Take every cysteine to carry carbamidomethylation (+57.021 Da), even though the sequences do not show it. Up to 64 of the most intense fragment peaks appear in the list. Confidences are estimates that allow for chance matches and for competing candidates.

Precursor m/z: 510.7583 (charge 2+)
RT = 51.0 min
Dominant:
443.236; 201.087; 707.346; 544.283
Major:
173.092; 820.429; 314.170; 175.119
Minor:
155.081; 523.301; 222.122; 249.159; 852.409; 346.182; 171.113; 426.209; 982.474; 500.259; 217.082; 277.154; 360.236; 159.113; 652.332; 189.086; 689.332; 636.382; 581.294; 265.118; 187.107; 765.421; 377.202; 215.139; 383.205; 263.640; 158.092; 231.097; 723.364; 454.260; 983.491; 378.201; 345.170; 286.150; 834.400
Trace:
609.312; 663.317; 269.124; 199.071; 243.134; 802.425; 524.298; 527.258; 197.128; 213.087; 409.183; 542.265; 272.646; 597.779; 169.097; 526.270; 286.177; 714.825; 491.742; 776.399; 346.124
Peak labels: 175.119 -> y1, 346.182 -> y4, 443.236 -> y5, 222.122 -> y5++, 544.283 -> y6, 272.646 -> y6++, 707.346 -> y7, 820.429 -> y8, 201.087 -> b2, 314.170 -> b3, 158.092 -> y1-NH3, 426.209 -> y5-NH3, 526.270 -> y6-H2O, 527.258 -> y6-NH3, 263.640 -> y6-H2O++, 689.332 -> y7-H2O, 345.170 -> y7-H2O++, 802.425 -> y8-H2O, 173.092 -> a2, 286.177 -> a3, 155.081 -> int. PG, 215.139 -> int. EL-CO, 243.134 -> int. EL, 249.159 -> int. LY-CO, 265.118 -> int. YT, 269.124 -> int. PGGG, 277.154 -> int. LY, 378.201 -> int. LYT
Proposed peptide: AELYTPGGGR (prob. 99%)
Modifications: none; Formula: C44H69N13O15; Precursor error: -1.5 ppm; Observed mass: 1019.502 Da; Order not shown by the fragments: A1-E2

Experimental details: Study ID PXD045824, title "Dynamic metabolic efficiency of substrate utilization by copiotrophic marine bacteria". The study's record names Alteromonas macleodii and Ruegeria pomeroyi DSS-3. Sample conditions: strain: DSS-3; material: cells; medium: acetate. Digested with trypsin. Spectra from Orbitrap Fusion.